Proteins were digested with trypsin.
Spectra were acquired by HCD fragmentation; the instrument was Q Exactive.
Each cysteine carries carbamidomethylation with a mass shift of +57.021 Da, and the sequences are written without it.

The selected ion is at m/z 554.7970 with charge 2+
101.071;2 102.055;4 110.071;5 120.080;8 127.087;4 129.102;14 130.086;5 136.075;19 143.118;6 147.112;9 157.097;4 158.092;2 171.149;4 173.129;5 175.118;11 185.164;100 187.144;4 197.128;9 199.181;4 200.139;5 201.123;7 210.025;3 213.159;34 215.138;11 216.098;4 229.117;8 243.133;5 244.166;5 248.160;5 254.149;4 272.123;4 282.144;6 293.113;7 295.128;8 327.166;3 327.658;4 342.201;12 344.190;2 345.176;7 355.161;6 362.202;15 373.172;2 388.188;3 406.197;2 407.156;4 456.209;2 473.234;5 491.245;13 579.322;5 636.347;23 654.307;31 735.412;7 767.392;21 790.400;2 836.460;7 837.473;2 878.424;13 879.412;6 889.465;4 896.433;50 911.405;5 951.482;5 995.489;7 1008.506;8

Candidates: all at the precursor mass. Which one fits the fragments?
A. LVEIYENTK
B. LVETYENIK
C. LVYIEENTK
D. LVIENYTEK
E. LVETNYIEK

A
b and y ions matched to peaks: 10 for A, 6 for B, 7 for C, 6 for D and 6 for E.

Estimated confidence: 99%
Labelled peaks:
  102.055 imm. E
  129.102 y1-H2O
  130.086 y1-NH3
  136.075 imm. Y
  147.112 y1
  185.164 a2
  201.123 internal-VE-CO
  213.159 b2
  215.138 internal-EI-CO
  216.098 internal-NT
  229.117 internal-VE
  243.133 internal-EI
  248.160 y2
  293.113 internal-YE
  327.658 y5²⁺
  342.201 b3
  344.190 y3-H2O
  345.176 y3-NH3
  362.202 y3
  388.188 internal-EIY-H2O
  406.197 internal-EIY
  407.156 internal-YEN
  473.234 y4-H2O
  491.245 y4
  654.307 y5
  767.392 y6
  878.424 y7-H2O
  879.412 y7-NH3
  896.433 y7